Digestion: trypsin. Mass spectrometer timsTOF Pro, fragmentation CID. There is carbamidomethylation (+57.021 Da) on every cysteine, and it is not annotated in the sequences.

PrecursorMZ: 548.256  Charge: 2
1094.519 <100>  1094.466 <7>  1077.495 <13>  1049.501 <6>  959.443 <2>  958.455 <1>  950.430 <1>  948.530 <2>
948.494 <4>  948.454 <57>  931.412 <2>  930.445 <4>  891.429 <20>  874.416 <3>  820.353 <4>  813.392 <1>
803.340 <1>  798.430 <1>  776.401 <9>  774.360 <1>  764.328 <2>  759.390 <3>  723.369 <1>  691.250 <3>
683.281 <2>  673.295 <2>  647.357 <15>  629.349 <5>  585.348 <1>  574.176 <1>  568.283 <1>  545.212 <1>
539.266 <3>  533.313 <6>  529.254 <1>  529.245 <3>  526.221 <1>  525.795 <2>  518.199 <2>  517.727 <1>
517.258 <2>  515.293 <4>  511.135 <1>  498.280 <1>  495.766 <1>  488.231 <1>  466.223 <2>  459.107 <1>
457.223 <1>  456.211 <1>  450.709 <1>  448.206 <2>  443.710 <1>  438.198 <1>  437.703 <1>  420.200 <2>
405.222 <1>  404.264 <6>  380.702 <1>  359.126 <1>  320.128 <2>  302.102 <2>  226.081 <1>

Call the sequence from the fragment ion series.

The 2+ precursor ion, m/z 548.256, has neutral mass 1094.497 Da.

y series (read from the C-terminus; start 19.018, water plus a proton):
y? 404.264: +385.246 = a stretch that the mass alone does not identify
y? 533.313: +129.049 = E
y? 647.357: +114.044 = N
y? 776.401: +129.044 = E
y? 891.429: +115.028 = D
y? 948.454: +57.025 = G
MH+ - last y ion: 147.05 = F

What the steps support is FGDENE{385.246}; they leave the rest open.

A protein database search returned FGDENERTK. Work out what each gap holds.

RTK weighs 385.244, for the gap of 385.246.
Its calculated mass is 1094.499 Da, and the precursor gives 1094.497.

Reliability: secure, 99%
Annotation: 948.454 = y8+ | 891.429 = y7+ | 647.357 = y5+ | 776.401 = y6+ | 533.313 = y4+ | 404.264 = y3+ | 629.349 = y5-H2O+ | 930.445 = y8-H2O+ | 539.266 = prec-H2O++ | 529.245 = ENER internal | 320.128 = b3+ | 931.412 = b8-H2O+ | 302.102 = GDE internal | 545.212 = b5-H2O+ | 359.126 = DEN internal | 437.703 = y7-NH3++